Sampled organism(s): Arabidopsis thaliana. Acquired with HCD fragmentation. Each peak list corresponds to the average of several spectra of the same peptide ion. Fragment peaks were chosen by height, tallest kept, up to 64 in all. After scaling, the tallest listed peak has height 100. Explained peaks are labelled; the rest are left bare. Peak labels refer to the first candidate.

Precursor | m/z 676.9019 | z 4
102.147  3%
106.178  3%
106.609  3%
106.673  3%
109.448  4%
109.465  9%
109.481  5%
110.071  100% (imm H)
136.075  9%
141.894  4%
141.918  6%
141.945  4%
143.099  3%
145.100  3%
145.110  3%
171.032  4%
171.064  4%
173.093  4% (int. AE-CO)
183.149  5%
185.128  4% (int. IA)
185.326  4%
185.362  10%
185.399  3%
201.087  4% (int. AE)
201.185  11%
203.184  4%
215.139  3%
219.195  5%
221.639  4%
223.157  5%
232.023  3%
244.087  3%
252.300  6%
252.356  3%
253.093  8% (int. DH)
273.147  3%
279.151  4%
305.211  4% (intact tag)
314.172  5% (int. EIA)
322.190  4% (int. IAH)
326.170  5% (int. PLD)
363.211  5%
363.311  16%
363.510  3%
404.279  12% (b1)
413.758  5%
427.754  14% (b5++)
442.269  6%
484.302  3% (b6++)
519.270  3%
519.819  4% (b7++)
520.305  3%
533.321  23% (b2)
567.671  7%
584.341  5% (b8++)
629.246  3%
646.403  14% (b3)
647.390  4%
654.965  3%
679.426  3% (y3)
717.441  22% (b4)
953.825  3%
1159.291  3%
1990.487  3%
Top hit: [iTRAQ8plex]-VEIAHIAELIGLPLDHVEK[iTRAQ8plex] (99%)
PTMs: an iTRAQ 8-plex tag on the N-terminus and an iTRAQ 8-plex tag on K19
Matched intensity: 53%
Protein match: 26S proteasome non-ATPase regulatory subunit 11 homolog (RPN6, Q9LP45)
Location: 341-359